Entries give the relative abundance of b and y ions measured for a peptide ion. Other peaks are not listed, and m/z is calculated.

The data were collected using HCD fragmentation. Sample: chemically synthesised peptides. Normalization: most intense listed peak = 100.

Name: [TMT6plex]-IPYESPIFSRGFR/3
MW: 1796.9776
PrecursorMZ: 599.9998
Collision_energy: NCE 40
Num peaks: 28
175.119 37 y1
268.159 1 y4++
311.675 2 y5++
322.187 3 y2
343.254 100 b1
379.209 15 y3
385.209 4 y6++
440.307 6 b2
490.277 16 y8++
533.793 31 y9++
535.310 3 y4
598.315 6 y10++
603.370 34 b3
622.342 3 y5
679.846 10 y11++
728.373 81 y12++
732.413 28 b4
738.906 1 b11++
769.410 7 y6
812.440 2 b12++
819.445 23 b5
882.494 3 y7
979.547 11 y8
1029.582 2 b7
1066.579 6 y9
1195.622 4 y10
1358.685 2 y11
1455.738 1 y12

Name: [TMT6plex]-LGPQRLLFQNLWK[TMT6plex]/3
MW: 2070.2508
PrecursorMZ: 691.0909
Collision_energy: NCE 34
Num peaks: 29
281.681 3 y2++
343.254 37 b1
376.276 75 y1
391.248 22 b5++
400.276 28 b2
447.790 7 b6++
504.332 18 b7++
562.355 100 y2
577.866 14 b8++
625.387 8 b4
641.895 33 b9++
675.439 33 y3
698.917 84 b10++
755.459 44 b11++
781.488 5 b5
789.482 36 y4
836.498 18 y11++
848.498 11 b12++
865.009 78 y12++
917.541 17 y5
1007.656 8 b7
1064.609 22 y6
1154.725 9 b8
1177.693 10 y7
1282.783 7 b9
1290.777 9 y8
1396.826 12 b10
1509.910 10 b11
1695.990 7 b12

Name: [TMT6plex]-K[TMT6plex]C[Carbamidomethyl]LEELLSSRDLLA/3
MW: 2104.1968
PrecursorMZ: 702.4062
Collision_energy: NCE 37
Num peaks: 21
203.139 13 y2
294.218 9 b1++
374.233 28 b2++
430.775 21 b3++
495.296 62 b4++
559.818 100 b5++
587.428 5 b1
616.360 79 b6++
672.902 46 b7++
674.383 10 y6
716.418 21 b8++
759.934 9 b9++
761.415 37 y7
874.499 41 y8
895.498 10 b11++
952.040 6 b12++
987.583 26 y9
989.585 10 b4
1116.626 24 y10
1118.628 7 b5
1245.668 16 y11

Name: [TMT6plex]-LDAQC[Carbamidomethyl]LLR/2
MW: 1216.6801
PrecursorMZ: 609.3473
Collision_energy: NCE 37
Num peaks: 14
175.119 76 y1
288.203 7 y2
343.254 21 b1
401.287 7 y3
458.281 62 b2
529.318 21 b3
561.318 7 y4
657.377 55 b4
689.376 7 y5
760.413 100 y6
817.408 65 b5
875.440 41 y7
930.492 39 b6
1043.576 21 b7

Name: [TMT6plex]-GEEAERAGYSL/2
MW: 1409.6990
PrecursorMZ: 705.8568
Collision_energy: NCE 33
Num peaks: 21
132.102 15 y1
219.134 98 y2
287.192 29 b1
382.197 10 y3
416.234 61 b2
451.232 99 b6++
486.751 20 b7++
510.256 4 y5
515.262 24 b8++
545.277 77 b3
596.793 57 b9++
616.314 57 b4
640.309 100 b10++
666.357 69 y6
745.357 71 b5
795.400 11 y7
866.437 49 y8
901.458 3 b6
995.479 30 y9
1124.522 11 y10
1192.580 3 b9

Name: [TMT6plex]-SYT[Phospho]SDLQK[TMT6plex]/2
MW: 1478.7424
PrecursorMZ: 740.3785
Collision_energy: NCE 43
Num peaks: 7
317.202 100 b1
376.276 98 y1
480.266 39 b2
504.334 46 y2
617.418 75 y3
732.445 15 y4
819.477 23 y5

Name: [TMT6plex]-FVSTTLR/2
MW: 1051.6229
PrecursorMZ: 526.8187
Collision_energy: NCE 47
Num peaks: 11
175.119 100 y1
288.203 12 y2
377.239 57 b1
389.251 6 y3
476.307 33 b2
490.298 4 y4
563.339 30 b3
577.330 9 y5
664.387 16 b4
676.399 9 y6
765.434 6 b5

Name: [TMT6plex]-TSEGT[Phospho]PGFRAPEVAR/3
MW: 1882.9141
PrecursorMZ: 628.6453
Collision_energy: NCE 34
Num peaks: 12
175.119 19 y1
246.156 1 y2
331.218 4 b1
345.224 5 y3
399.733 1 y7++
418.250 2 b2
473.267 2 y8++
501.778 1 y9++
547.292 5 b3
550.304 100 y10++
571.320 6 y5
642.357 5 y6

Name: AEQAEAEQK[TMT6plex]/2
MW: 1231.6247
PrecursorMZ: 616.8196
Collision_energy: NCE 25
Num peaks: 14
201.087 23 b2
329.146 61 b3
376.276 57 y1
400.183 37 b4
504.334 65 y2
516.780 30 y7++
529.225 37 b5
600.262 17 b6
633.377 74 y3
704.414 100 y4
729.305 16 b7
833.457 61 y5
857.364 9 b8
904.494 44 y6

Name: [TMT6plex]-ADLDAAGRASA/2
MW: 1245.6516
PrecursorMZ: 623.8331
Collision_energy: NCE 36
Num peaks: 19
177.087 15 y2
248.124 4 y3
301.207 17 b1
404.225 2 y4
416.234 58 b2
461.247 4 y5
500.275 37 b8++
529.318 9 b3
532.284 14 y6
535.793 6 b9++
579.309 10 b10++
603.321 100 y7
644.345 95 b4
715.382 33 b5
718.348 8 y8
786.419 21 b6
831.432 38 y9
843.441 11 b7
946.459 14 y10

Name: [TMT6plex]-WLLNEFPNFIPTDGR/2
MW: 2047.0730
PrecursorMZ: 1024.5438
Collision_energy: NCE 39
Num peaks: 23
175.119 8 y1
232.140 100 y2
347.167 4 y3
416.250 65 b1
529.334 48 b2
545.268 39 y5
642.418 27 b3
658.352 6 y6
756.461 20 b4
805.420 6 y7
885.503 39 b5
919.463 2 y8
1016.516 30 y9
1032.572 26 b6
1129.624 1 b7
1163.584 13 y10
1243.667 7 b8
1292.627 6 y11
1390.736 4 b9
1406.670 10 y12
1503.820 3 b10
1519.754 8 y13
1632.838 6 y14